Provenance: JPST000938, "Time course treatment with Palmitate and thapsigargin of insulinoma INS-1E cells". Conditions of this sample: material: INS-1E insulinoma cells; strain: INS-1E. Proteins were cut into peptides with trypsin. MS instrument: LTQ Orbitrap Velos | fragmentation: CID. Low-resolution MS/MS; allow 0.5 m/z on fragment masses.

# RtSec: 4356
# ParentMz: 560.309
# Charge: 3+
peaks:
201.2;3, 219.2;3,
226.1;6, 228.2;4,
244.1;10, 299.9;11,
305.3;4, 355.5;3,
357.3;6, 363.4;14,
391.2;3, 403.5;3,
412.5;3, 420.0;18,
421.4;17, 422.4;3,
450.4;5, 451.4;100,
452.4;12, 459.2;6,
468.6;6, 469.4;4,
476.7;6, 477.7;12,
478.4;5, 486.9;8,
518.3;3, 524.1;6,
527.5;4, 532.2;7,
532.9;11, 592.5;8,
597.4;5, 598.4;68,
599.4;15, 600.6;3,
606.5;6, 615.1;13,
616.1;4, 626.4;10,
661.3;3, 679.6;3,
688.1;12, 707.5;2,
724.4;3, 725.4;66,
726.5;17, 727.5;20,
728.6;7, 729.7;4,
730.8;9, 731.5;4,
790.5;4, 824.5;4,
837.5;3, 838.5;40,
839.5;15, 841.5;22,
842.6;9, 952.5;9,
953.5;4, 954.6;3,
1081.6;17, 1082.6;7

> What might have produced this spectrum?
(itraq8)-FADSLNEFK(itraq8)
How sure: fairly high
Could also be: nothing close

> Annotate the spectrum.
y2++ at 299.9; b4++ at 363.4; b5++ at 420.0; y4++ at 421.4; y1 at 451.4; y5++ at 477.7; y2 at 598.4; y2 isotope at 599.4; b8++ at 615.1; b4 at 725.4; b4 isotope at 726.5; y3 at 727.5; y3 isotope at 728.6; y4-NH3 at 824.5; b5 at 838.5; b5 isotope at 839.5; y4 at 841.5; y4 isotope at 842.6; b6 at 952.5; b6 isotope at 953.5; b7 at 1081.6; b7 isotope at 1082.6

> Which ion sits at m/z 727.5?
At m/z 727.5: y3, corresponding to the last 3 residues (EFK), charge 1+.

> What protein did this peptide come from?
Rho GTPase-activating protein 26 (Arhgap26, A0A8I6APL5, Rattus norvegicus), residues 60 to 68.

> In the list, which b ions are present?
b4, b5, b6, b7 and b8.

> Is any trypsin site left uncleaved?
No, none.